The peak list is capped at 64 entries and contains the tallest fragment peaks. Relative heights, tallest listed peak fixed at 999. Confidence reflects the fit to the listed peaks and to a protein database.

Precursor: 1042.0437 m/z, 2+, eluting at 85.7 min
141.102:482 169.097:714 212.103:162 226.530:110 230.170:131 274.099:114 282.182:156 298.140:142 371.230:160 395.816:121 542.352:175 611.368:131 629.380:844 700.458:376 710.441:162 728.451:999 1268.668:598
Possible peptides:
  [+229.1629]-VGGVSVPNVDDPEAFPALA	90%
Modified residues: a TMT 6/10/11-plex tag on the N-terminus | Formula: C91[13C]4H148N21[15N]O30 | Theoretical neutral mass: 2082.0836 Da | Error: -5.2 ppm | Source protein: SERPINE1 mRNA-binding protein 1 isoform X1 (serbp1a, F1Q5Q3) | Residues: 374-392 | Precursor neutral mass: 2082.073 Da
Marked peaks: b6 (728.451), b5 (629.380), internal PA (169.097), b11 (1268.668), internal PA-CO (141.102), a6 (700.458), b4 (542.352), b6-H2O (710.441), internal PN (212.103), y4 (371.230), internal PAL (282.182), internal PEA (298.140), cleaved tag (230.170), b5-H2O (611.368)

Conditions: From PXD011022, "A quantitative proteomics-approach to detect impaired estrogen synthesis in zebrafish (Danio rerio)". The specimen is from Danio rerio. Sample details: material: testis; time: 21 days exposure. Protein digestion was performed with trypsin. The data come from Q Exactive.